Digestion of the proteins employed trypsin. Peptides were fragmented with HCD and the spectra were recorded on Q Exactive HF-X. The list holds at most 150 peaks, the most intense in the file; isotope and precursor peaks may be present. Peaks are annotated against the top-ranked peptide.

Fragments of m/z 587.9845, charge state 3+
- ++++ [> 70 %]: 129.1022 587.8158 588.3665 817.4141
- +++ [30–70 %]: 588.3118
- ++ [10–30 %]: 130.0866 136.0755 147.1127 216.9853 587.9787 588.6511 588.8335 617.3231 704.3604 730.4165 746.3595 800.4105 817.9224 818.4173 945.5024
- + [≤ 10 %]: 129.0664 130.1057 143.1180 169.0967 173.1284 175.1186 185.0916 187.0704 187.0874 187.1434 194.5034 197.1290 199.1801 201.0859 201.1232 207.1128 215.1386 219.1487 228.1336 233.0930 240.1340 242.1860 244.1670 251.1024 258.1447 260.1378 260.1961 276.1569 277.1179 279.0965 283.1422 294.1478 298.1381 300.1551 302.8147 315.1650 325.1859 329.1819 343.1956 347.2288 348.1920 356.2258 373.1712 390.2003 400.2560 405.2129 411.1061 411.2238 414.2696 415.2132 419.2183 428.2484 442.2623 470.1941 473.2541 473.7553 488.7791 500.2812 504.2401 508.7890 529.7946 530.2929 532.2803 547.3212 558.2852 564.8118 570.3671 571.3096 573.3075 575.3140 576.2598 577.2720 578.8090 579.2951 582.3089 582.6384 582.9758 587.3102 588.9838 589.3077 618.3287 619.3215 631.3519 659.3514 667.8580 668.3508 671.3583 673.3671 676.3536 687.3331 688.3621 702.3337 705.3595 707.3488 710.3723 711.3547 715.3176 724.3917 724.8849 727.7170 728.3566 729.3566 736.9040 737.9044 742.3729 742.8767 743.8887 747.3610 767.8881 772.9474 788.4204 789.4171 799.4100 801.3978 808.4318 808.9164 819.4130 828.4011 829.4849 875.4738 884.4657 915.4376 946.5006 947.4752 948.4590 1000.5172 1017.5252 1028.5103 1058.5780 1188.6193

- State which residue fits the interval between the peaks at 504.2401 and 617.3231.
  A difference of 113.0830 is observed; it matches leucine or isoleucine (L/I), residue mass 113.0841.

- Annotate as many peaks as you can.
  129.1022 -> y1-18, 130.0866 -> y1-17, 130.1057 -> y1-18 isotope, 147.1127 -> y1, 169.0967 -> b2-17, 187.0704 -> int. GE, 187.0874 -> y3-17^2, 201.0859 -> int. AE, 228.1336 -> int. LN, 242.1860 -> int. LK, 258.1447 -> y2-18, 276.1569 -> y2, 277.1179 -> int. FE, 298.1381 -> b3-17, 300.1551 -> y5-18^2, 315.1650 -> b3, 329.1819 -> int. KAE, 373.1712 -> y3-17, 390.2003 -> y3, 400.2560 -> a4, 411.2238 -> b4-17, 428.2484 -> b4, 442.2623 -> int. ELKA, 473.2541 -> y8^2, 473.7553 -> y8^2 isotope, 500.2812 -> b9-17^2, 504.2401 -> y4, 508.7890 -> b9^2, 529.7946 -> y9^2, 530.2929 -> y9^2 isotope, 547.3212 -> a5, 558.2852 -> b5-17, 573.3075 -> b10^2, 575.3140 -> b5, 582.3089 -> precursor-17^3, 582.6384 -> precursor-17^3 isotope, 582.9758 -> precursor-17^3 2nd isotope, 587.9787 -> precursor^3, 617.3231 -> y5, 618.3287 -> y5 isotope, 667.8580 -> y11^2, 687.3331 -> b6-17, 704.3604 -> b6, 705.3595 -> b6 isotope, 724.3917 -> y12^2, 728.3566 -> y6-18, 729.3566 -> y6-18 isotope, 746.3595 -> y6, 747.3610 -> y6 isotope, 799.4100 -> y7-18, 800.4105 -> b7-17, 808.4318 -> b14^2, 808.9164 -> y14-17^2, 817.4141 -> y7, 818.4173 -> y7 isotope, 945.5024 -> y8, 946.5006 -> y8 isotope, 1058.5780 -> y9

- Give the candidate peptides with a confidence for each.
  KGEIFELKAELNNEK, 99%

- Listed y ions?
  y1, y2, y3, y4, y5, y6, y7, y8, y9, y11 and y12.

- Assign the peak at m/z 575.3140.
  m/z 575.3140: b5, the first 5 residues (KGEIF), charge 1+.